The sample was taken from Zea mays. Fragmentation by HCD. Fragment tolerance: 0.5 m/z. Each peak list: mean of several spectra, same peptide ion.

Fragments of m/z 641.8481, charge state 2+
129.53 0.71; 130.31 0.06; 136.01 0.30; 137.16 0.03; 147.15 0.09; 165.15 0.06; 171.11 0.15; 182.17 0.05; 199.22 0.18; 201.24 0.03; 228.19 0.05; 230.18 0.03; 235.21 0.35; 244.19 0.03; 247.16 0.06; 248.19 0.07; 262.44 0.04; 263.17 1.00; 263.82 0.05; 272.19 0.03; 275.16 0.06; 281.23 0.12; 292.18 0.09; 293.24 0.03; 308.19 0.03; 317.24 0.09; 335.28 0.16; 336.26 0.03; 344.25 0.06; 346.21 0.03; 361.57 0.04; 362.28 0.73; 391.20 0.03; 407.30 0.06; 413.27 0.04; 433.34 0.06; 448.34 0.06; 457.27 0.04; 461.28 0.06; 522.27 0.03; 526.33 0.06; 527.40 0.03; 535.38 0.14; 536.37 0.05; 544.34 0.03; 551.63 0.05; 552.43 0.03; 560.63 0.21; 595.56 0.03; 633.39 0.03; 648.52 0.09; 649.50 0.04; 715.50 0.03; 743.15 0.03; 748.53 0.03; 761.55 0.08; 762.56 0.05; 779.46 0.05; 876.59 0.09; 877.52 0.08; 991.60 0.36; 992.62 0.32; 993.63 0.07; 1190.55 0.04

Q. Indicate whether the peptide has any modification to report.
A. Nope.

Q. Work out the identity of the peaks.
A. y1 +K = 147.15 | y2 +T = 248.19 | y3 +S = 335.28 | y4 +I = 448.34 | y5 +S = 535.38 | y6 +L = 648.52 | y7 +L = 761.55 | y8 +D = 876.59 | y9 +D = 991.60 | y10++ +K = 560.63 | b2 +YK = 292.18 | b3 +D = 407.30 | b4 +D = 522.27 | b6 +LL = 748.53 | y2-H2O = 230.18 | y3-H2O = 317.24 | b2-NH3 = 275.16 | y5 iso1 = 536.37 | y6 iso1 = 649.50 | y7 iso1 = 762.56

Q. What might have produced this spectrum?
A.
* YKDDLLSISTK | very high, 99%

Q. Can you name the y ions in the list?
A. y1, y2, y3, y4, y5, y6, y7, y8, y9 and y10.